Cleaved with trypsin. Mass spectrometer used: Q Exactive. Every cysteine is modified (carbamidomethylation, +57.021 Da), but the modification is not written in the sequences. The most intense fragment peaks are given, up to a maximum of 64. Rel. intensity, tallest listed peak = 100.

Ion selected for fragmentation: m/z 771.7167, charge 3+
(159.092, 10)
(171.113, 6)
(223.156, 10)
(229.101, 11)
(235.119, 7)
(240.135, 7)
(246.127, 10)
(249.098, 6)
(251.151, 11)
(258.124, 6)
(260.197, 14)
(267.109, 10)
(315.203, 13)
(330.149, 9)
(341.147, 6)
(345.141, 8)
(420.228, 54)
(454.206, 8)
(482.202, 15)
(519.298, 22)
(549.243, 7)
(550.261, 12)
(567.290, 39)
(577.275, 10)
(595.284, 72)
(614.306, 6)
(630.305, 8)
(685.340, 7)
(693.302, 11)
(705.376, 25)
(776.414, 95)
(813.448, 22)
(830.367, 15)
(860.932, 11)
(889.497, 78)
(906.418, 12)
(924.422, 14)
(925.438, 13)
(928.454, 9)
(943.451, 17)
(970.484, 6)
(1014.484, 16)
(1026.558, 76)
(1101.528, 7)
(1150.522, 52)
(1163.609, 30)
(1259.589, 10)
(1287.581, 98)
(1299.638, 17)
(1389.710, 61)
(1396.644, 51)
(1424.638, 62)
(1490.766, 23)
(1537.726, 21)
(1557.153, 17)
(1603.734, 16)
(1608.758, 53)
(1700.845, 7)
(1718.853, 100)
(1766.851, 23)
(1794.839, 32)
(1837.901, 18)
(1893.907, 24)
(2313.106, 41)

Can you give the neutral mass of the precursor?
Neutral mass: 2312.128 Da; formula: (m/z − 1.00728) × 3.

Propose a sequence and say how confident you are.
IGSAEHPMTPEHHIAWVCLK
P(correct): 99%

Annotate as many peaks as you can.
W immonium (159.09), b2 (171.11), internal HI-28 (223.16), internal PM (229.10), internal HP (235.12), b3-18 (240.14), internal EH-18 (249.10), internal HI (251.15), internal AW (258.12), y2 (260.20), internal EH (267.11), internal PMT (330.15), internal GSAE (345.14), y3 (420.23), y4 (519.30), a6 (567.29), b6-18 (577.28), b6 (595.28), internal PEHHI (614.31), internal PEHHIA (685.34), internal PMTPEH (693.30), y5 (705.38), y6 (776.41), y7 (889.50), b9-18 (906.42), b9 (924.42), y15^2+ (928.45), y8 (1026.56), b11 (1150.52), y9 (1163.61), a12 (1259.59), b12 (1287.58), y11 (1389.71), a13 (1396.64), b13 (1424.64), y12 (1490.77), b14 (1537.73), b15 (1608.76), y14-18 (1700.85), y14 (1718.85), a16 (1766.85), b16 (1794.84), y15-18 (1837.90), b17 (1893.91)